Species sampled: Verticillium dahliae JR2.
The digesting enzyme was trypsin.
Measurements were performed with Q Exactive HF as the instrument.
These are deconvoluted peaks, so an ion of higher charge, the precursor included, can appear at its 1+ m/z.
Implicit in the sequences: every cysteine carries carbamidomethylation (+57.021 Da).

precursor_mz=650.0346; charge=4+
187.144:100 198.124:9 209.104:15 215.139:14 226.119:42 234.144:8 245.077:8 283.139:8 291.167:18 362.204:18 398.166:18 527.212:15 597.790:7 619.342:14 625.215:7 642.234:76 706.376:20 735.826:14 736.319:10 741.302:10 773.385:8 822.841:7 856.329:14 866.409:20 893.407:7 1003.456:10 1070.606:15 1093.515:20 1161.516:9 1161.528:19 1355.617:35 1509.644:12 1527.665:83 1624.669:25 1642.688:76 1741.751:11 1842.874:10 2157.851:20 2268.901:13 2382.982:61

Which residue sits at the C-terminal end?
Lysine (K).

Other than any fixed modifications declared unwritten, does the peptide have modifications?
Yes. The peptide carries the following: deamidation on N12.

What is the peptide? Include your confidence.
TIPQGDEDVDGN(deam)GHGTHCSGTVAGSK
Probability: 95%
Other candidates: none in contention

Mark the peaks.
ion	m/z
a2	187.14
int. PQ-CO	198.12
b2	215.14
int. PQ	226.12
y2	234.14
int. DE	245.08
int. PQG	283.14
y3	291.17
y4	362.20
int. PQGD	398.17
int. PQGDE	527.21
y7	619.34
int. PQGDED	642.23
y8	706.38
y15++	735.83
y9	866.41
y10	1003.46
y12	1161.53
y14	1355.62
y16-H2O	1509.64
y16	1527.67
y17-H2O	1624.67
y17	1642.69
y18	1741.75
y22	2157.85
y23-NH3	2268.90
y24	2382.98